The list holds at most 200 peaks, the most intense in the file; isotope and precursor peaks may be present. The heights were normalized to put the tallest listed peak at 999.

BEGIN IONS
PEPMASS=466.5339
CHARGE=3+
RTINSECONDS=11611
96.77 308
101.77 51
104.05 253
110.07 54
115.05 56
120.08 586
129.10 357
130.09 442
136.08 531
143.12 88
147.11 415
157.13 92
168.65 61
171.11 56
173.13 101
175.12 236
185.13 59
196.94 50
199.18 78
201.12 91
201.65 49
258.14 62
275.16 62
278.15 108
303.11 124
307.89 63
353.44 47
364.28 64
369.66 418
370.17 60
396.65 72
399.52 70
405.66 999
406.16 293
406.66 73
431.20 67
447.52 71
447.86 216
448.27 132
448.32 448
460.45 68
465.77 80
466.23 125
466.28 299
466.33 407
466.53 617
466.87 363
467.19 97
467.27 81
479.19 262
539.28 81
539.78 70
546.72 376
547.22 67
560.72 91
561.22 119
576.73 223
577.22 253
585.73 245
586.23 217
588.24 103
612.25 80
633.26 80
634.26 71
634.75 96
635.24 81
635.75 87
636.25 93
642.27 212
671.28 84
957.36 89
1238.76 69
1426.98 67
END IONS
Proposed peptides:
#1 GGLFNAPDFYMK, carrying a calcium ion in place of two protons (+37.947 Da) at an undetermined site, 40%
Assignments: y1 +K = 147.11, y2 +M = 278.15, y9^2 = 585.73, y10^2 +L = 642.27, y11^3 +G = 447.52, b2 +GG = 115.05, y1-18 = 129.10, y1-17 = 130.09, y9-18^2 = 576.73, y10-18^2 = 633.26, prec^3 = 466.53, immonium M = 104.05, immonium F = 120.08, immonium Y = 136.08, prec^3 iso1 = 466.87, y9-18^2 iso1 = 577.22, y9^2 iso1 = 586.23

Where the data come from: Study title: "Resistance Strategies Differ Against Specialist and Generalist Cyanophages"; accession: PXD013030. The digest was prepared with trypsin. MS instrument: Q Exactive | fragmentation: HCD.